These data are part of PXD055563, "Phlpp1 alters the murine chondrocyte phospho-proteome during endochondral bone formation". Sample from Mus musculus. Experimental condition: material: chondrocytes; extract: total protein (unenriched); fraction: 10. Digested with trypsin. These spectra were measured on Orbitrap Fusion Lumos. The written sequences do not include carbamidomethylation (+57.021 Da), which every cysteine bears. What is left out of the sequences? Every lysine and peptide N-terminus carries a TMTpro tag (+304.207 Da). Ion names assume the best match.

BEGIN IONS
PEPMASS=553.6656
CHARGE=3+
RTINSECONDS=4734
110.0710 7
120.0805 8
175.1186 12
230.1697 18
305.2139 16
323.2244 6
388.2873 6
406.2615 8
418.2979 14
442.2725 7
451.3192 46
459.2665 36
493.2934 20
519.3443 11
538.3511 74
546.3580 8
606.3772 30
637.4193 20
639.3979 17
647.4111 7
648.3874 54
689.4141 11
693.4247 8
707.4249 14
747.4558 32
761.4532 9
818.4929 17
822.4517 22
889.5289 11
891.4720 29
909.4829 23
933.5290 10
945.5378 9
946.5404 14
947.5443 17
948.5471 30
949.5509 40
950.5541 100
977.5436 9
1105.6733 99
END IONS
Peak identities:
451.3192 → y1 +K
538.3511 → y2 +S
639.3979 → y3 +T
406.2615 → b1 +T
519.3443 → b2 +I
648.3874 → b3 +E
747.4558 → b4 +V
818.4929 → b5 +A
889.5289 → b6 +A
305.2139 → cleaved tag
Suggested sequence: TIEVAAMTSK 90%
Modified residues: only the fixed ones
Formula: C60[13C]14H129N13[15N]4O22S
Calculated monoisotopic mass: 1657.9570 Da
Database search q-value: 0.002
Observed mass: 1657.975 Da
Peptide ends: one end was not made by the enzyme
Residues whose order the peaks leave open: none